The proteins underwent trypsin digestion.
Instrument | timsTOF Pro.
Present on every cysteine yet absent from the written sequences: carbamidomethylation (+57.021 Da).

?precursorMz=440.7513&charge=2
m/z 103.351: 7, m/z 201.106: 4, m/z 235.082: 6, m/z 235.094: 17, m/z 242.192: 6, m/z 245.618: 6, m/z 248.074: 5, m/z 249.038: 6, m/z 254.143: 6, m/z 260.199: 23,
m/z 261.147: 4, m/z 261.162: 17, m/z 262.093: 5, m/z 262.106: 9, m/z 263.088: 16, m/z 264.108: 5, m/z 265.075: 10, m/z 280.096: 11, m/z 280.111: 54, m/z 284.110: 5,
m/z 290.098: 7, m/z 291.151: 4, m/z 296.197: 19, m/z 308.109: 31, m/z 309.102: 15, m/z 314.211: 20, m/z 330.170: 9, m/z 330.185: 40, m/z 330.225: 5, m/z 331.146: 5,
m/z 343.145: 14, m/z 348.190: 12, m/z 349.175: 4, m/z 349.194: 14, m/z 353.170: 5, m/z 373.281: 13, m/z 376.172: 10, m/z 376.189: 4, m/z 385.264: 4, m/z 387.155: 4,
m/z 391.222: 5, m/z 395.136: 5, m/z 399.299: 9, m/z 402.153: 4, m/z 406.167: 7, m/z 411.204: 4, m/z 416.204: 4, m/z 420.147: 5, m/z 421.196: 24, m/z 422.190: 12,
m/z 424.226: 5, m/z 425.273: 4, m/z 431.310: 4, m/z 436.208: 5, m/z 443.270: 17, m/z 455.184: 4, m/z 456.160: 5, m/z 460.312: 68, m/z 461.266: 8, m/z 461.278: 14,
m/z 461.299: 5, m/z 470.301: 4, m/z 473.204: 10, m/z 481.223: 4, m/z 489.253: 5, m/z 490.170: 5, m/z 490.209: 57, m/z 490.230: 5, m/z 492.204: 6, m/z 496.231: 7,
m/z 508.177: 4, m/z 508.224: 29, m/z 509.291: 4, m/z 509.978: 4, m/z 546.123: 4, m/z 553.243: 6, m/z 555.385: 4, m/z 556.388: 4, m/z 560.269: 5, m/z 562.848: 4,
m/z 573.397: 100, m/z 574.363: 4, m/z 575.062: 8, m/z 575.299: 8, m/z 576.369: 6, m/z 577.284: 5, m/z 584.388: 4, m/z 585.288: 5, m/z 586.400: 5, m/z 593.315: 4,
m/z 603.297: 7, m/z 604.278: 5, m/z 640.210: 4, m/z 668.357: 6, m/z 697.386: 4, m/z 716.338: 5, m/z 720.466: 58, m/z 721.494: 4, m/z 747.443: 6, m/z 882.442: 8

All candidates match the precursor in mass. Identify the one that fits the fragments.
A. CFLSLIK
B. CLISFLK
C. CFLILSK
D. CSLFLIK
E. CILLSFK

Choose A, CFLSLIK. Compare the matched b and y ions: 8 for A, 2 for B, 5 for C, 5 for D and 1 for E.

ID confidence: secure
Assigned peaks:
573.397,y5
460.312,y4
720.466,y6
490.209,b4-H2O
280.111,a2
308.109,b2
508.224,b4
421.196,b3
260.199,y2
314.211,internal LSL
296.197,internal LSL-H2O
261.162,internal FL
461.278,internal FLSL
373.281,y3
348.190,internal FLS
290.098,b2-H2O
603.297,b5-H2O
555.385,y5-H2O